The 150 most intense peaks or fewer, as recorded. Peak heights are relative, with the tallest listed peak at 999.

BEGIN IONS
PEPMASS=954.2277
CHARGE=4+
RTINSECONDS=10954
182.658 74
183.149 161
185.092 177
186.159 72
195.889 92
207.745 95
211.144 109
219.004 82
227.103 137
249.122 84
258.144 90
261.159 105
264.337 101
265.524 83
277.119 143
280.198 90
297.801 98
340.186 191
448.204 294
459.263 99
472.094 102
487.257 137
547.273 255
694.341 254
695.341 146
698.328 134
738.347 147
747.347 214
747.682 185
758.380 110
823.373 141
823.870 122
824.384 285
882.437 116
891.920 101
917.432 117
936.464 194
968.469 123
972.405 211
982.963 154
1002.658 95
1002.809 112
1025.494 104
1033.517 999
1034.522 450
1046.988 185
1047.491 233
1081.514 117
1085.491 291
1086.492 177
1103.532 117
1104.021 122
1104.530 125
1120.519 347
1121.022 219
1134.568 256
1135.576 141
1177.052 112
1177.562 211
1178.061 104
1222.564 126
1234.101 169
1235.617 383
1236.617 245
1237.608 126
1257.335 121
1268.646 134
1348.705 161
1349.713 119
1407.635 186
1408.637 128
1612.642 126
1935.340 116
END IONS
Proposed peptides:
* EMPAREEEIHNAKEEGIEFLLLTTPLEFVGDEK (0.99)
Modified residues: none | Molecular formula: C169H265N41O57S | Error: -0.0 ppm | Protein's organism: Chlorobaculum tepidum | Neutral mass: 3812.882 Da | Order taken from the database: E1-E8, N11-A12, K13-E18, G30-K33
Fragment ions:
183.15 → internal-PL-28
211.14 → internal-PL
249.12 → internal-EF-28
258.14 → y2-18
261.16 → internal-FL
277.12 → internal-EF
340.19 → internal-PLE
448.20 → y4
487.26 → internal-PLEF
547.27 → y5
694.34 → y6
695.34 → y6 13C
698.33 → b18^3+
747.35 → b19^3+
747.68 → b19^3+ 13C
823.37 → y7
824.38 → b14-17^2+
936.46 → y8
972.41 → b8
1033.52 → y9
1034.52 → y9 13C
1046.99 → b18^2+
1047.49 → b18^2+ 13C
1085.49 → b9
1086.49 → b9 13C
1120.52 → b19^2+
1121.02 → b19^2+ 13C
1134.57 → y10
1135.58 → y10 13C
1177.05 → b20^2+
1177.56 → b20^2+ 13C
1178.06 → b20^2+ 13C2
1222.56 → b10
1235.62 → y11
1236.62 → y11 13C
1348.71 → y12
1349.71 → y12 13C
1407.64 → b12
1408.64 → b12 13C

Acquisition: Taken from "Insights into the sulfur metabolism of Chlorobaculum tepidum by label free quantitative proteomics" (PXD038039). Taxonomy: Chlorobaculum tepidum TLS. The sample: material: whole cell lysate; time: 40 hours post incubation. Digestion: trypsin. Tandem mass spectra were obtained by HCD.